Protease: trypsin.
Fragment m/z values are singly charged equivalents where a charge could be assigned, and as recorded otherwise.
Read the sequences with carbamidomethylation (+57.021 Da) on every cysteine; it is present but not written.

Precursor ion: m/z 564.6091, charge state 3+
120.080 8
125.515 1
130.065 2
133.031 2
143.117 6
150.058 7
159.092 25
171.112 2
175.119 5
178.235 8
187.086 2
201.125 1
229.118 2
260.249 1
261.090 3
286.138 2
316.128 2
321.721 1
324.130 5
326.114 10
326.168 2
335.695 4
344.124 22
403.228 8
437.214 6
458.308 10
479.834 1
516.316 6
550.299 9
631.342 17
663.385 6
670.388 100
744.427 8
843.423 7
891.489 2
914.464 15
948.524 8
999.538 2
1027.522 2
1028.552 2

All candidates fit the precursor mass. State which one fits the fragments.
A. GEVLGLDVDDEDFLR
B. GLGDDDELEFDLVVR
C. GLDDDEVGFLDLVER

Candidate C: GLDDDEVGFLDLVER. Matched b and y ions: 3 for A, 2 for B and 9 for C.

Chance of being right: 99%
Fragment assignments: y(1) = 175.119, y(3) = 403.228, y(4) = 516.316, y(5) = 631.342, y(6) = 744.427, y(7) = 891.489, y(8) = 948.524, b(2) = 171.112, b(3) = 286.138, a(2) = 143.117, Imm-F = 120.080